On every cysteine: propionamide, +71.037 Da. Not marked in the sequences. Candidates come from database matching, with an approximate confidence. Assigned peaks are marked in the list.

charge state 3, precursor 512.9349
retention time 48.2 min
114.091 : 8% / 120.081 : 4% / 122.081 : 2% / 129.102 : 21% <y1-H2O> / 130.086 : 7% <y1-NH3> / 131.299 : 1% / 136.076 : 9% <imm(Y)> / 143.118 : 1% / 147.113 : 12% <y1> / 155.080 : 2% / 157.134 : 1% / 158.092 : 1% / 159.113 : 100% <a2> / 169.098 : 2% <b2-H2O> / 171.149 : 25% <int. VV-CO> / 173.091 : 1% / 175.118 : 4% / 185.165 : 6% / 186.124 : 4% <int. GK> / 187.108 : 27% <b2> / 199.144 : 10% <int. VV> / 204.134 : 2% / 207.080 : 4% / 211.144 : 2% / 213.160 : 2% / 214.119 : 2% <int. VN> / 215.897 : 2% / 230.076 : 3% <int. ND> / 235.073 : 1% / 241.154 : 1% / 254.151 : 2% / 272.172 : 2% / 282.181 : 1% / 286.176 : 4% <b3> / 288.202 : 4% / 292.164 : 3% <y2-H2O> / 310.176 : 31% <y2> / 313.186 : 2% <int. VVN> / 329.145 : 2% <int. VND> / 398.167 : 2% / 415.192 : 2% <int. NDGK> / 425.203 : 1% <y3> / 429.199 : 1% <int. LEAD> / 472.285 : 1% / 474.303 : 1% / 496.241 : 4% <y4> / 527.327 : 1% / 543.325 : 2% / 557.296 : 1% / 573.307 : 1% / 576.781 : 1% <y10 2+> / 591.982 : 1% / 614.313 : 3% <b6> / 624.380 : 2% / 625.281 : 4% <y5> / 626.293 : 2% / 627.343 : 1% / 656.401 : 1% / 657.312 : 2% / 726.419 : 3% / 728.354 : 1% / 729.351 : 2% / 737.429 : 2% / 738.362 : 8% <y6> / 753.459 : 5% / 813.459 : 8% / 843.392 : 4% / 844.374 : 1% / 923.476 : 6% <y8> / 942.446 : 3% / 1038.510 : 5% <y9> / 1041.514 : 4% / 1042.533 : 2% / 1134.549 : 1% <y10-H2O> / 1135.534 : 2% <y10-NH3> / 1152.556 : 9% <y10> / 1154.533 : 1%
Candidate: SVVVNDGKLEADYK, 99%
Calculated monoisotopic mass: 1535.7831 Da
Explained intensity: 74%
Bond coverage: 11 of 13

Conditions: Sample details: method: Q Exactive HF. The digesting enzyme was trypsin. How were the ions fragmented? By HCD.